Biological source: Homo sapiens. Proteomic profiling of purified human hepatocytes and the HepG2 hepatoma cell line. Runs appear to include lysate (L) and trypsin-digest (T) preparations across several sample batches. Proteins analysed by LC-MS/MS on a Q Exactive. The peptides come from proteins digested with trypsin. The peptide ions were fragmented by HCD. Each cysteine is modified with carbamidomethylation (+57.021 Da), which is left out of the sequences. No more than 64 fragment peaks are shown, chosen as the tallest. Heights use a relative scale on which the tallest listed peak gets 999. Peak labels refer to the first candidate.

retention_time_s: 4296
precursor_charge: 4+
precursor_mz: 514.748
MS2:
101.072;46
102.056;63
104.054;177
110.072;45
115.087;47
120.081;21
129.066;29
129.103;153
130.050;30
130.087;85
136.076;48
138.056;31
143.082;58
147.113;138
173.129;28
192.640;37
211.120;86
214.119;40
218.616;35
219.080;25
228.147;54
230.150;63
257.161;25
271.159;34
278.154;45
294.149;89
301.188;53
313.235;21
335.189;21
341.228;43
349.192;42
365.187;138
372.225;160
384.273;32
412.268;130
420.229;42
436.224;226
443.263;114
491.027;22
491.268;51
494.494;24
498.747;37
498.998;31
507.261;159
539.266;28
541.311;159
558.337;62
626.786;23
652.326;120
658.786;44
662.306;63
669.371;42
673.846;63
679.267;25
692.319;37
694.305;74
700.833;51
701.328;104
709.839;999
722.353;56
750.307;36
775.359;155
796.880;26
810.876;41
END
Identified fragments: 101.072 (imm(Q)), 102.056 (imm(E)), 104.054 (imm(M)), 129.103 (y1-H2O), 130.087 (y1-NH3), 136.076 (imm(Y)), 147.113 (y1), 211.120 (b2-NH3), 218.616 (y4 2+), 228.147 (b2), 271.159 (b5 2+), 278.154 (y2), 313.235 (a3), 335.189 (b6 2+), 341.228 (b3), 349.192 (y3), 384.273 (a4), 412.268 (b4), 436.224 (y4), 507.261 (y5), 541.311 (b5), 652.326 (b11 2+), 658.786 (y11 2+), 669.371 (b6), 694.305 (y12 2+), 700.833 (b12-H2O 2+), 701.328 (b12-NH3 2+), 709.839 (b12 2+), 775.359 (b13 2+), 810.876 (b14 2+)
Putative peptide: ARLAEQAERYDDMASAMK
ID confidence: likely, 80%
Alternative assignments: ARLAEQAERYDDMAAAM[Oxidation]K (unlikely, 10%)
The fragments do not clearly separate these candidates.
Neutral mass: 2054.963 Da